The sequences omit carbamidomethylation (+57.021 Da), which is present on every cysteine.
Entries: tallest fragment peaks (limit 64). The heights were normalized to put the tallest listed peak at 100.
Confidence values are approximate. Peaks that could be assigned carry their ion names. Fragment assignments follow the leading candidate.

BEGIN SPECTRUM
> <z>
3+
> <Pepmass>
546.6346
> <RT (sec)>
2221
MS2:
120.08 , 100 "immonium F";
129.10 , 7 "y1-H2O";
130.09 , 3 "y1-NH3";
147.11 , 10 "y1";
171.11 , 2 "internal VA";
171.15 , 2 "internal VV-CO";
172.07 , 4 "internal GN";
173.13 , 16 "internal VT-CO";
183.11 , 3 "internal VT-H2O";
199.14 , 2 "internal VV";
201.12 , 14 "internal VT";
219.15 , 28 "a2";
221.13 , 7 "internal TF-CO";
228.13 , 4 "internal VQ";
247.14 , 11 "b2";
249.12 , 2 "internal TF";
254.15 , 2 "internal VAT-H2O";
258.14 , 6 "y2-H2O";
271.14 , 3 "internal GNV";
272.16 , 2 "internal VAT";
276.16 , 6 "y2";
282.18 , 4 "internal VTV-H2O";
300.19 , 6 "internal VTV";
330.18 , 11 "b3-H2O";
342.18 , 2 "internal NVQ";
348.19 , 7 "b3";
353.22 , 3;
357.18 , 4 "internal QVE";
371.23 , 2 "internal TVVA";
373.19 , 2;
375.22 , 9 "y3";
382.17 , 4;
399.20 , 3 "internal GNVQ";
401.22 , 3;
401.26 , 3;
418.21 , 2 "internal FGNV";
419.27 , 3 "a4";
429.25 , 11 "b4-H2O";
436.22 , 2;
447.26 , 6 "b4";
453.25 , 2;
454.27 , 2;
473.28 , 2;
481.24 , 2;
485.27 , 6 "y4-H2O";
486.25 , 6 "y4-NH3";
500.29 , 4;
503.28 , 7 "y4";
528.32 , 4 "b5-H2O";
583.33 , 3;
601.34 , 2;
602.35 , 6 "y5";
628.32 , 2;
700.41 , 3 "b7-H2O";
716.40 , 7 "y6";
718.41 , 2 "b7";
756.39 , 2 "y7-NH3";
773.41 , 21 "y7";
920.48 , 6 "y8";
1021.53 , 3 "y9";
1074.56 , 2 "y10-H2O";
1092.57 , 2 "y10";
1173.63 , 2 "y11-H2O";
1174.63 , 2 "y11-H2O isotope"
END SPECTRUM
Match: FVTVVATFGNVQVEK, 0.99
Elemental formula: C76H120N18O22; Calculated mass: 1636.8825 Da; Precursor error: -0.3 ppm; Share of listed intensity explained: 92%; Backbone bonds with an ion: 13 of 14; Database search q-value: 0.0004; Taxon: Bos taurus; Observed mass: 1636.882 Da

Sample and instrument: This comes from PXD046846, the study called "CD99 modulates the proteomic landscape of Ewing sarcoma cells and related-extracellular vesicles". Material from Homo sapiens was analysed. Recorded for this sample: strain: TC-71; material: extracellular vesicles from cell culture medium; health: Ewing sarcoma; medium: IMDM with 10% vesicle-depleted fetal bovine serum; time: 24 h conditioning; extract: RIPA lysate, tryptic digest. Proteins were digested with trypsin. Instrument for these spectra: Q Exactive.